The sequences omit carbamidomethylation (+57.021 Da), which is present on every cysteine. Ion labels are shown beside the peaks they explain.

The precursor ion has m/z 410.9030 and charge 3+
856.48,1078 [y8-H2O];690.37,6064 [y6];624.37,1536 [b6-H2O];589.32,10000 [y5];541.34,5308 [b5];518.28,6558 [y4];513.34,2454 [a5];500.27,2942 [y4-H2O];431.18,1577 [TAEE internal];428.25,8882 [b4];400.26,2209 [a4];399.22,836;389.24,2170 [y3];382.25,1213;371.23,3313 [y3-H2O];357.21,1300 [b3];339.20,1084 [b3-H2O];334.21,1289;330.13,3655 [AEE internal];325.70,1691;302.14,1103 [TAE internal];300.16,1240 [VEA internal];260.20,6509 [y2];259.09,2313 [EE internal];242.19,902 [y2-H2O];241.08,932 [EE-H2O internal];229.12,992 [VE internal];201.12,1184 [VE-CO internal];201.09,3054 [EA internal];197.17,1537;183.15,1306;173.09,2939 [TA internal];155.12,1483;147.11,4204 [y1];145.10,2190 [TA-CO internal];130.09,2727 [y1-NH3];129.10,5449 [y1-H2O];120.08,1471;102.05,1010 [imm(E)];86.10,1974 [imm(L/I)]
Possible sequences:
* KVEALTAEELK (confident)
Mods: none | Molecular formula: C54H95N13O19 | Precursor mass error: +0.4 ppm | Intensity explained: 90% | Backbone bonds with an ion: 8 of 10 | Source protein: Inactive ATP-dependent zinc metalloprotease FTSHI 2 (KIW84_058165, A0A9D5APW6) | Precursor neutral mass: 1229.687 Da | Residues whose order the peaks leave open: K1-E3

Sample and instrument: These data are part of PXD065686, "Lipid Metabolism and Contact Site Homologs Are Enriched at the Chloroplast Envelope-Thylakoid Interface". Material from Lathyrus oleraceus was analysed. The sample: material: chloroplast membrane fraction; extract: sucrose gradient membrane fraction, in-gel tryptic digest. The peptides result from digestion with trypsin. MS/MS acquired on Orbitrap Eclipse.